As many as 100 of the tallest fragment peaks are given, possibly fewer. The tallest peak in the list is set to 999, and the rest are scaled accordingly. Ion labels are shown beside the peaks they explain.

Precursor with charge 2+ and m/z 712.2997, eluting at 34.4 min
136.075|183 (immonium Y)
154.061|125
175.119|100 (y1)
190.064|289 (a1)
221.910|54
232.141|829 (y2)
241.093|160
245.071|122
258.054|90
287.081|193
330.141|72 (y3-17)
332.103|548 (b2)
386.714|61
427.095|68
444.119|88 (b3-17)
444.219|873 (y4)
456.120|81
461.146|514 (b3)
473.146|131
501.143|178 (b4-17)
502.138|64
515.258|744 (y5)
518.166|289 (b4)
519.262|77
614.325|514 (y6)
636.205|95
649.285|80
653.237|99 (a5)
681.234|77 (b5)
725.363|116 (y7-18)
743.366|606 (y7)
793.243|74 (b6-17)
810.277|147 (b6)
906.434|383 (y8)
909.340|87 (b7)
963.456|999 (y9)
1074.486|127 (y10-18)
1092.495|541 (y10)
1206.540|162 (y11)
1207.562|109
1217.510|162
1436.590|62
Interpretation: [+57.0215]-C[+57.0215]NEGYEVAPDGR
How sure: strong, 90%
Close rivals: nothing close
Modified residues: carbamidomethylation on the N-terminus and carbamidomethylation on C1
Chemical formula: C57H86N18O23S
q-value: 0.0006
Species: Mus musculus
Measured neutral mass: 1422.585 Da

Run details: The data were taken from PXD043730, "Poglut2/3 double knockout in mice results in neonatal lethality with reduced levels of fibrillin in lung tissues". Source organism: Mus musculus. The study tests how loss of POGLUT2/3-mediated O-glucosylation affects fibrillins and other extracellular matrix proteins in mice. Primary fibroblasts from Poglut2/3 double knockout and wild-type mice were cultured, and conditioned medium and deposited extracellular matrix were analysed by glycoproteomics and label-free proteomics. Protein cleavage by trypsin. Fragmentation: HCD; instrument: Q Exactive.